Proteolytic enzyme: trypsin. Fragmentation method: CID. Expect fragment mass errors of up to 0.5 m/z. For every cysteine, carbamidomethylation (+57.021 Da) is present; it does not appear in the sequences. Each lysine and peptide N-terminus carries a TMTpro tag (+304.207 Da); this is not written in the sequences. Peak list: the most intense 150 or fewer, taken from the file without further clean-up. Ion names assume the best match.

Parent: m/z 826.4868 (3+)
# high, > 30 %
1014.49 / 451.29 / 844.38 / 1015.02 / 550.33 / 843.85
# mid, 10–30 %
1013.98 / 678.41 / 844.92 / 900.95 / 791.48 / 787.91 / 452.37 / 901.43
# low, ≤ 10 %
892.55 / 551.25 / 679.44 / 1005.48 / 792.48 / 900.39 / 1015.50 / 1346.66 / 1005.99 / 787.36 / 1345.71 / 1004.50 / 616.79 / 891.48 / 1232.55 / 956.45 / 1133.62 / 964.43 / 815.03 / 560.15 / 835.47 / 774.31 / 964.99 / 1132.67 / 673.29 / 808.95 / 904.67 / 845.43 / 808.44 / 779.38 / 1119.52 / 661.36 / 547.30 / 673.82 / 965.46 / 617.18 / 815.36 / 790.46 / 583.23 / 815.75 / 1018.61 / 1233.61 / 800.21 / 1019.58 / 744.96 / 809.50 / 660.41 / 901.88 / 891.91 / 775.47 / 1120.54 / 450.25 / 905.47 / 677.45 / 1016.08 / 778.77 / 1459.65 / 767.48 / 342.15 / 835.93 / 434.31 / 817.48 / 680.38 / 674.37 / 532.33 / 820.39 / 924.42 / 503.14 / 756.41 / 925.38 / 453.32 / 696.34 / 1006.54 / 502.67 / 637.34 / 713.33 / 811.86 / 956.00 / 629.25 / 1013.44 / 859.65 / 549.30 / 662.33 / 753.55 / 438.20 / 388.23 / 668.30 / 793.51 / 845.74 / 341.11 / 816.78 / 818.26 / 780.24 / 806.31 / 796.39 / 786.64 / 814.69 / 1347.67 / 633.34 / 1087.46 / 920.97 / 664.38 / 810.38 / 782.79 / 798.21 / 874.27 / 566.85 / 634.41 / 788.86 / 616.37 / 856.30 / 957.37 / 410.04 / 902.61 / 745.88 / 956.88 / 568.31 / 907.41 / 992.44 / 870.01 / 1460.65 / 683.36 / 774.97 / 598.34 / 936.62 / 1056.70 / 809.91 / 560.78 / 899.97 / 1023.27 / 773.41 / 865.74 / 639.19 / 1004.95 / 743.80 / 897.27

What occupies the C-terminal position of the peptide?
That is lysine (K).

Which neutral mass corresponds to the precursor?
Computed: 2476.439 Da. Method: (m/z − 1.00728) × 3.

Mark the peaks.
451.29 = y1, 452.37 = y1 M+1, 547.30 = b2, 550.33 = y2, 551.25 = y2 M+1, 616.79 = b9(2+), 660.41 = y3-H2O, 661.36 = y3-NH3, 662.33 = y3-NH3 M+1, 678.41 = y3, 679.44 = y3 M+1, 787.91 = b12(2+), 791.48 = y4, 792.48 = y4 M+1, 844.38 = b13(2+), 891.48 = b6, 900.95 = b14(2+), 904.67 = y5, 905.47 = y5 M+1, 1004.50 = b7, 1005.48 = b16-H2O(2+) or b16-NH3(2+), 1014.49 = b16(2+), 1018.61 = y6, 1119.52 = b8, 1120.54 = b8 M+1, 1132.67 = y7, 1232.55 = b9, 1233.61 = b9 M+1, 1345.71 = b10

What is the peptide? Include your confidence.
EISGEAIDLINNLLQVK, 99%